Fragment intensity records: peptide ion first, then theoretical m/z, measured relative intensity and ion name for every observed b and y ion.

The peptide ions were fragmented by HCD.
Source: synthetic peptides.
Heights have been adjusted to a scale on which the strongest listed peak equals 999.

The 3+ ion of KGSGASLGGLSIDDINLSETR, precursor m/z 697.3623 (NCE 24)
(175.1190 47) "y1"; (273.1557 7) "b3"; (276.1666 167) "y2"; (303.1663 7) "y5 2+"; (329.6796 22) "b8 2+"; (330.1772 8) "b4"; (358.1903 31) "b9 2+"; (360.1878 31) "y6 2+"; (401.2143 40) "b5"; (405.2092 160) "y3"
(414.7323 70) "b10 2+"; (416.7298 32) "y7 2+"; (458.2484 230) "b11 2+"; (474.2433 18) "y8 2+"; (488.2463 50) "b6"; (492.2412 708) "y4"; (514.7904 32) "b12 2+"; (531.7567 15) "y9 2+"; (572.3038 92) "b13 2+"; (588.2988 72) "y10 2+"
(601.3304 122) "b7"; (605.3253 317) "y5"; (629.8173 366) "b14 2+"; (631.8148 37) "y11 2+"; (658.3519 56) "b8"; (686.3594 93) "b15 2+"; (688.3568 6) "y12 2+"; (715.3734 271) "b9"; (719.3682 999) "y6"; (743.3808 129) "b16 2+"
(745.3783 10) "y14 2+"; (799.9229 179) "b17 2+"; (828.4574 443) "b10"; (832.4523 182) "y7"; (843.4388 28) "b18 2+"; (915.4894 415) "b11"; (947.4792 292) "y8"; (958.4840 5) "b20 2+"; (1028.5735 96) "b12"; (1062.5062 773) "y9"
(1143.6005 54) "b13"; (1175.5902 119) "y10"; (1258.6273 250) "b14"; (1262.6223 100) "y11"; (1371.7114 43) "b15"; (1485.7544 16) "b16"

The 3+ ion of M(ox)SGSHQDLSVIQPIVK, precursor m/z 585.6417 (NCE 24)
(147.1128 387) "y1"; (246.1812 94) "y2"; (349.2340 148) "y6 2+"; (380.1400 276) "b7 2+"; (398.7682 99) "y7 2+"; (436.6820 233) "b8 2+"; (456.3181 531) "y4"; (480.1980 116) "b9 2+"; (529.7322 154) "b10 2+"; (584.3766 351) "y5"
(697.4607 999) "y6"; (759.2726 159) "b7"; (760.9252 158) "y14 2+"; (796.5291 323) "y7"; (883.5612 435) "y8"; (959.3887 156) "b9"; (1058.4572 137) "b10"

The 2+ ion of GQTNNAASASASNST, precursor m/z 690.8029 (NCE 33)
(120.0655 356) "y1"; (186.0873 999) "b2"; (207.0975 709) "y2"; (287.1350 312) "b3"; (321.1405 119) "y3"; (401.1779 346) "b4"; (408.1725 234) "y4"; (479.2096 125) "y5"; (515.2208 130) "b5"; (566.2416 189) "y6"
(586.2579 283) "b6"; (637.2787 104) "y7"; (657.2951 198) "b7"; (724.3108 175) "y8"; (744.3271 105) "b8"; (795.3479 122) "y9"; (815.3642 56) "b9"; (866.3850 45) "y10"; (902.3962 66) "b10"

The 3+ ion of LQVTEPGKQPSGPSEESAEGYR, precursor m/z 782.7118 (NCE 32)
(175.1190 63) "y1"; (242.1499 999) "b2"; (341.2183 143) "b3"; (395.2037 118) "y3"; (442.2660 30) "b4"; (524.2463 36) "y4"; (562.7463 57) "y10 2+"; (571.3086 33) "b5"; (591.2571 26) "y11 2+"; (682.3155 144) "y6"
(683.2995 154) "y13 2+"; (811.3581 137) "y7"; (888.4134 726) "y17 2+"; (940.4007 64) "y8"; (952.9347 80) "y18 2+"; (981.5364 36) "b9"; (1003.4585 117) "y19 2+"; (1027.4327 67) "y9"; (1052.9927 179) "y20 2+"; (1124.4855 108) "y10"
(1181.5070 84) "y11"; (1268.5389 62) "y12"; (1365.5917 684) "y13"; (1493.6503 53) "y14"

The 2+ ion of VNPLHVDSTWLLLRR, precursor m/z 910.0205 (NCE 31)
(175.1190 455) "y1"; (214.1186 178) "b2"; (311.1714 98) "b3"; (424.2554 83) "b4"; (444.3041 36) "y3"; (522.8193 44) "y8 2+"; (561.3143 203) "b5"; (660.3828 142) "b6"; (698.3964 186) "y11 2+"; (754.9384 41) "y12 2+"
(775.4097 484) "b7"; (803.4648 999) "y13 2+"; (860.4863 139) "y14 2+"; (1044.6312 606) "y8"; (1159.6582 115) "y9"; (1258.7267 152) "y10"; (1262.6528 36) "b11"; (1375.7368 32) "b12"; (1395.7855 137) "y11"; (1605.9224 34) "y13"
(1644.9220 181) "b14"

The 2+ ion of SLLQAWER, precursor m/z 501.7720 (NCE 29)
(175.1190 130) "y1"; (201.1234 665) "b2"; (304.1616 72) "y2"; (314.2074 104) "b3"; (345.1719 29) "y5 2+"; (401.7140 113) "y6 2+"; (442.2660 13) "b4"; (458.2560 4) "y7 2+"; (490.2408 266) "y3"; (513.3031 14) "b5"
(561.2780 835) "y4"; (689.3365 946) "y5"; (802.4206 999) "y6"

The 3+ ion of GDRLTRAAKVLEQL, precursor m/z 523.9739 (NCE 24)
(132.1019 286) "y1"; (260.1605 275) "y2"; (329.1568 18) "b3"; (350.1985 58) "b6 2+"; (389.2031 22) "y3"; (421.2356 15) "b8 2+"; (485.2831 75) "b9 2+"; (502.2871 21) "y4"; (534.8173 188) "b10 2+"; (591.3593 422) "b11 2+"
(655.8806 999) "b12 2+"; (719.9099 435) "b13 2+"

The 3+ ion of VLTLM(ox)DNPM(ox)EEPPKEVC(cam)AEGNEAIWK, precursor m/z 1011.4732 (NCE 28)
(147.1128 148) "y1"; (213.1598 634) "b2"; (314.2074 419) "b3"; (333.1921 615) "y2"; (446.2762 150) "y3"; (517.3133 135) "y4"; (803.3968 95) "b7"; (815.8983 102) "y14 2+"; (817.4203 118) "y7"; (864.4247 999) "y15 2+"
(946.4629 94) "y8"; (993.4673 98) "y17 2+"; (1017.5000 167) "y9"; (1115.5114 437) "y19 2+"; (1172.5328 119) "y20 2+"; (1177.5306 360) "y10"; (1230.0463 118) "y21 2+"; (1276.5990 126) "y11"; (1303.5640 140) "y22 2+"; (1305.5701 99) "b11"
(1630.7894 149) "y14"; (1727.8422 203) "y15"

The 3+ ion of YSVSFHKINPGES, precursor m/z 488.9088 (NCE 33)
(106.0499 999) "y1"; (235.0925 85) "y2"; (251.1026 554) "b2"; (292.1139 37) "y3"; (350.1711 14) "b3"; (361.1689 15) "b6 2+"; (389.1667 714) "y4"; (437.2031 26) "b4"; (441.2274 312) "y8 2+"; (503.2096 77) "y5"
(514.7616 116) "y9 2+"; (538.7798 47) "b9 2+"; (558.2776 418) "y10 2+"; (607.8118 235) "y11 2+"; (615.8170 118) "b11 2+"; (651.3279 347) "y12 2+"; (680.3383 44) "b12 2+"; (721.3304 64) "b6"; (744.3887 170) "y7"; (849.4254 40) "b7"
(881.4476 282) "y8"; (962.5094 25) "b8"; (1028.5160 50) "y9"; (1076.5524 49) "b9"; (1115.5480 91) "y10"

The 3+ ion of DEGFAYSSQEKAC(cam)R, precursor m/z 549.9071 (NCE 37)
(175.1190 353) "y1"; (245.0768 999) "b2"; (302.0983 560) "b3"; (332.1658 28) "y5 2+"; (335.1496 173) "y2"; (396.1951 42) "y6 2+"; (406.1867 460) "y3"; (439.7111 344) "y7 2+"; (449.1667 22) "b4"; (483.2271 650) "y8 2+"
(520.2038 20) "b5"; (534.2817 471) "y4"; (564.7587 520) "y9 2+"; (600.2773 422) "y10 2+"; (663.3243 483) "y5"; (673.8115 44) "y11 2+"; (702.3223 117) "y12 2+"; (791.3829 278) "y6"; (878.4149 504) "y7"; (965.4469 836) "y8"
(1128.5103 256) "y9"; (1199.5474 107) "y10"

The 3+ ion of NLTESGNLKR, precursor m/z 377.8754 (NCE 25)
(175.1190 270) "y1"; (228.1343 138) "b2"; (265.6741 24) "y4 2+"; (294.1848 127) "y5 2+"; (303.2139 63) "y2"; (329.1819 63) "b3"; (337.7008 482) "y6 2+"; (402.2221 329) "y7 2+"; (416.2980 60) "y3"; (452.7460 999) "y8 2+"
(509.2880 187) "y9 2+"; (530.3409 35) "y4"; (587.3624 124) "y5"; (674.3944 504) "y6"; (803.4370 72) "y7"